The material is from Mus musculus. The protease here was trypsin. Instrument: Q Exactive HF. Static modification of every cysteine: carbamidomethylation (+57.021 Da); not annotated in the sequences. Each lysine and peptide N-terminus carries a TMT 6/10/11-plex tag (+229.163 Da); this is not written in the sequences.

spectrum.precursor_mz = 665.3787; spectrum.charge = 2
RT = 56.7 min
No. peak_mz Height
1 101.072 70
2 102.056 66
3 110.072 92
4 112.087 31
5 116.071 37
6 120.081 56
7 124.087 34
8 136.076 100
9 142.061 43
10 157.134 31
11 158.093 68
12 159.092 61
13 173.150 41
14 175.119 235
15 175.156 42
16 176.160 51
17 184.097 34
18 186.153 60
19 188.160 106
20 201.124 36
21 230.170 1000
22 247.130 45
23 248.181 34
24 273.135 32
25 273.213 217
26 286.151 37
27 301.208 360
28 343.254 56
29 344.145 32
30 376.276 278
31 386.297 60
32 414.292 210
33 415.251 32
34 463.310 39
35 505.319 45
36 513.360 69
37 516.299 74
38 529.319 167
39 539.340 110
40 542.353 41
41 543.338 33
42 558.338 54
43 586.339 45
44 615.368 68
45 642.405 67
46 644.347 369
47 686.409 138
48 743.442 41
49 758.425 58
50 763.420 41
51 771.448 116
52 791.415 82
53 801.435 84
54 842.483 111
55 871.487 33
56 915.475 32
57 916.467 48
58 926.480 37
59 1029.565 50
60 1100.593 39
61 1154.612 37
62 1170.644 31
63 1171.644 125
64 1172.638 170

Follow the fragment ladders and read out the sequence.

With a charge of 2+, the precursor at m/z 665.3787 amounts to 1328.743 Da as a neutral molecule.

Starting from water plus a proton (19.018), the y series reads from the C-terminus:
y1 376.276: +357.258 = K(+229.16)
y2 539.340: +163.064 = Y
y3 686.409: +147.069 = F
y4 801.435: +115.026 = D
y5 916.467: +115.032 = D
Delta mass, final y ion to intact peptide (MH+): 413.28 = a gap (could be A + L/I, after taking off the terminal +229.16, in either order)

b ions, from the N-terminus, starting at a proton (1.007):
b1 301.208: +300.201 = A with the terminal +229.16
b2 414.292: +113.084 = L/I
b3 529.319: +115.027 = D
b4 644.347: +115.028 = D
b5 791.415: +147.068 = F
Remainder from the last b ion to MH+ minus water: 520.32 = a gap (could be K(+229.16) + Y, in either order)

This spectrum was matched to ALDDFYK, which has a computed mass of 1328.738 Da. The ladders do not distinguish L from I.

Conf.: 99%
What each peak is:
whole tag 230.170
b4 644.347
b1 301.208
y1 376.276
a1 273.213
b2 414.292
b3 529.319
y3 686.409
y2 539.340
imm Y 136.076
y4 801.435
b5 791.415
a2 386.297
imm F 120.081
y5 916.467
a5 763.420
internal LDD 344.145
Looks chimeric with: ALVEEALAQR (2+, m/z 664.89): y1 175.119, b3 513.360, y5 558.338, b4 642.405, b5 771.448, b6 842.483